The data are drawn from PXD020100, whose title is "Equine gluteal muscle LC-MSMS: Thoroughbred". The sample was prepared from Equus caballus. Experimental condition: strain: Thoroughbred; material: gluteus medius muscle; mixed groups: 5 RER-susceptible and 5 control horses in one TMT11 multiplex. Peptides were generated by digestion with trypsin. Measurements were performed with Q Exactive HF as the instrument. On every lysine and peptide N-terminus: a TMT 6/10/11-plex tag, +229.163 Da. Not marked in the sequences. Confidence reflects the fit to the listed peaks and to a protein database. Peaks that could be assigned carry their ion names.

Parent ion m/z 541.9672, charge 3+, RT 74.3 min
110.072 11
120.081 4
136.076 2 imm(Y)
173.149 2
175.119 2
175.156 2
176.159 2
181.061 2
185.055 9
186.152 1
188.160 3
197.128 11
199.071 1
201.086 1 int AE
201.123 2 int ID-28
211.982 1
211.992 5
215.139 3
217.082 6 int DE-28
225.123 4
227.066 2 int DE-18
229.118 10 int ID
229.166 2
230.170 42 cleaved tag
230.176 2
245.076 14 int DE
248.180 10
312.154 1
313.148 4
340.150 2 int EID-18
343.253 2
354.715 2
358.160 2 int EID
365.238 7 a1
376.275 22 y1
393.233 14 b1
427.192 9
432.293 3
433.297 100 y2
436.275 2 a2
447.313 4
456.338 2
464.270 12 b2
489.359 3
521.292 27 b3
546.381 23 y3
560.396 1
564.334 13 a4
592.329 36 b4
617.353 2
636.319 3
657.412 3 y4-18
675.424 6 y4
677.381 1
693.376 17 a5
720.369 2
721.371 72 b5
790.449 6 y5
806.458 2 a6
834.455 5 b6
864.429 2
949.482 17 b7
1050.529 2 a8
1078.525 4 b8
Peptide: YAGAEIDELGK [confident, 99%]
Chemical formula: C67[13C]8H120N14[15N]2O23; Theoretical neutral mass: 1622.8921 Da; Bond coverage: 10 of 10; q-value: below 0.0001; From protein: Phosphatidylethanolamine-binding protein 1 (PEBP1, A0A9L0SYJ1); Stretches of unproven order: none